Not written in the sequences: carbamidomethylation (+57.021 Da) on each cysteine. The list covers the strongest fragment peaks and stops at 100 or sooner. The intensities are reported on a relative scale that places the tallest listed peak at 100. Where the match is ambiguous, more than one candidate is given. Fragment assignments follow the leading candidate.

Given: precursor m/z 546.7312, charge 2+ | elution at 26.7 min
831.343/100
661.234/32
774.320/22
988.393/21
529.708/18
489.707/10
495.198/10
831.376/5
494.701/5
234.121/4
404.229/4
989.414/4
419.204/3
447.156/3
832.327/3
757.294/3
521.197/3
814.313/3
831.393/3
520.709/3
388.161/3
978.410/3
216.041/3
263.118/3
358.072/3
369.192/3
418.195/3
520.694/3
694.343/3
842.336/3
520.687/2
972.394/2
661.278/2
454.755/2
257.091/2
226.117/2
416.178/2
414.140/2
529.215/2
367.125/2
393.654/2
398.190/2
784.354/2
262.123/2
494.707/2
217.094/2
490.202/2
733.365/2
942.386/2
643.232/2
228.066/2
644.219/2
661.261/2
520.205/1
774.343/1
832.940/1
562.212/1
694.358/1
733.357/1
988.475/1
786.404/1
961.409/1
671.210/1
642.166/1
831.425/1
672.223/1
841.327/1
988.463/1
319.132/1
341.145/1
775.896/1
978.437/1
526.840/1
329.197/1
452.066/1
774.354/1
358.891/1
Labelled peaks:
661.234  y4+
774.320  y5+
831.343  y6+
416.178  y6++
978.410  y7+
489.707  y7++
262.123  b2+
643.232  y4-H2O+
757.294  y5-NH3+
814.313  y6-NH3+
234.121  a2+
414.140  int. GLY[+79.9663]
216.041  imm Y(ph)
Ranked matches: {"NFGLY[+79.9663]NER": 0.98}
Modifications: phosphorylation on Y5
Molecular formula: C45H66N13O17P
Calculated monoisotopic mass: 1091.4437 Da
Matched intensity: 52%
Bonds covered: 4 of 7
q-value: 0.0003
Precursor neutral mass: 1091.448 Da
Residues the ladder does not order: Y5-R8

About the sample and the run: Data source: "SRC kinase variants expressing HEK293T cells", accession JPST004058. Origin (species): Homo sapiens. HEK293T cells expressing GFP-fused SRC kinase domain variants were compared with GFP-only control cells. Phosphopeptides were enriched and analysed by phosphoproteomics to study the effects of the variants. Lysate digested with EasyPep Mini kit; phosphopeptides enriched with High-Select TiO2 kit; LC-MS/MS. The sample: strain: HEK293T; material: cell lysate; extract: TiO2 phosphopeptide enrichment. Peptides were generated by digestion with trypsin.